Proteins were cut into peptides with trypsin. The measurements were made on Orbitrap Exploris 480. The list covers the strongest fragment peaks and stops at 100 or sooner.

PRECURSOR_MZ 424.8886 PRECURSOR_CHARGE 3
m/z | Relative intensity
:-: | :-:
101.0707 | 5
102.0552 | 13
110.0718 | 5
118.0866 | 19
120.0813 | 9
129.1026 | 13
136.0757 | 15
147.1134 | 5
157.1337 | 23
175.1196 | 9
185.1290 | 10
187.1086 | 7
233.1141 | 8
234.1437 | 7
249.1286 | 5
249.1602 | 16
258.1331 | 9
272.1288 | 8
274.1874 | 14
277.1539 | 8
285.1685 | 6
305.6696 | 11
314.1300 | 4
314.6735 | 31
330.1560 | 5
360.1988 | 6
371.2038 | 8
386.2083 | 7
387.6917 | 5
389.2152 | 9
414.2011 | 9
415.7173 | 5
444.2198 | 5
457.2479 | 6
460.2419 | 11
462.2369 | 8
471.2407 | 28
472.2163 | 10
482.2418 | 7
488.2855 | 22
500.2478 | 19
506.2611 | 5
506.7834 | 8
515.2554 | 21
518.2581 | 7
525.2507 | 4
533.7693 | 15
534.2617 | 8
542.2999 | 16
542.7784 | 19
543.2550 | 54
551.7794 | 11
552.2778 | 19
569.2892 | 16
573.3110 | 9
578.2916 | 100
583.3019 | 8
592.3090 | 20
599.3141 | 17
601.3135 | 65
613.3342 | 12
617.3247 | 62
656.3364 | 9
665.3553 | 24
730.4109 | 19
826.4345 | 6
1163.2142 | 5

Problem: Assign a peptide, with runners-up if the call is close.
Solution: AGREELERVN[Deamidated]V
Reliability: high

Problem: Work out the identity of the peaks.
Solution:
101.07 → a2
102.06 → Imm-E
118.09 → y1
233.11 → y2
272.13 → b5^2
285.17 → b3
371.20 → int(RVN[Deamidated])
462.24 → b8-H2O^2
471.24 → b8^2
472.22 → int(GREE)
488.29 → y4
500.25 → int(ERVN[Deamidated])
515.26 → a5
525.25 → b5-H2O
543.26 → b5
569.29 → b10-H2O^2
578.29 → b10^2
592.31 → y10-H2O^2
599.31 → y5-H2O
601.31 → y10^2
617.32 → y5
656.34 → b6
730.41 → y6

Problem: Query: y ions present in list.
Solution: y1, y2, y4, y5, y6 and y10.